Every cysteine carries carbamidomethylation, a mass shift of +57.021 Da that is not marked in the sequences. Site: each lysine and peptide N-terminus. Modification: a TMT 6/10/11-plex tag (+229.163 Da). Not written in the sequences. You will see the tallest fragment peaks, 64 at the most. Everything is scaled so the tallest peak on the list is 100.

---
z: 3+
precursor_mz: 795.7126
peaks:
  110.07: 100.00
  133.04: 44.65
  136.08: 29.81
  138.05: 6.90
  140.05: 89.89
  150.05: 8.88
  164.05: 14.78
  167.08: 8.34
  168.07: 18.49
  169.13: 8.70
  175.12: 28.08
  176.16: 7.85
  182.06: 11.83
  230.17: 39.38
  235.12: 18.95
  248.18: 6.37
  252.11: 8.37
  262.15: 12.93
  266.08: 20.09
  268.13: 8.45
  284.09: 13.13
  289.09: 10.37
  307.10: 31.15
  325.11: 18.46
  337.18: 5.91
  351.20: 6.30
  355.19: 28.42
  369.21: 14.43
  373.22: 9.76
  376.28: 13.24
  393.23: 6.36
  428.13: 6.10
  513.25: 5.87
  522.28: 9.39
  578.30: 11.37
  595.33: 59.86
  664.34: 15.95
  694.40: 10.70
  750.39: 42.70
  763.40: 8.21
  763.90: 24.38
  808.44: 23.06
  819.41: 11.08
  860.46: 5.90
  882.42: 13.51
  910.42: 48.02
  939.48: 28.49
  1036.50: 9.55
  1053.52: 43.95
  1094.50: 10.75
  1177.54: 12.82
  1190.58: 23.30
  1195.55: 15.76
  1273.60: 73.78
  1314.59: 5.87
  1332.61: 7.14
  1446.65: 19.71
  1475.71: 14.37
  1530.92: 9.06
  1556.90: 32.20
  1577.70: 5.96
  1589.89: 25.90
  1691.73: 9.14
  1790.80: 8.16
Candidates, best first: {"YEDICPSTHNMNVPHVSR": "99%"}
Monoisotopic mass: 2384.1204 Da
Error: -1.9 ppm
Bonds covered: 13 of 17
Precursor neutral mass: 2384.116 Da
Order taken from the database: D3-I4, P6-S7, P14-V16
Fragment matches:
H immonium: 110.07
y5: 595.33
b5: 910.42
C(cam) immonium: 133.04
y9: 1053.52
b4: 750.39
intact tag: 230.17
Y immonium: 136.08
y8: 939.48
y1: 175.12
y10: 1190.58
y7: 808.44
b10: 1446.65
int. PH: 235.12
b8: 1195.55
y13: 1475.71
a5: 882.42
y2: 262.15
b8-H2O: 1177.54
y5-NH3: 578.30
b7: 1094.50
y6: 694.40
y9-NH3: 1036.50
b2: 522.28
b12: 1691.73
int. HN: 252.11
b13: 1790.80
b9: 1332.61
b1: 393.23
b11: 1577.70
b9-H2O: 1314.59

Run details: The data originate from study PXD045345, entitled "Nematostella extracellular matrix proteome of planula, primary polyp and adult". Sample: Nematostella vectensis. The sample: material: decellularized mesoglea (extracellular matrix). Protease used: trypsin. The instrument was Q Exactive.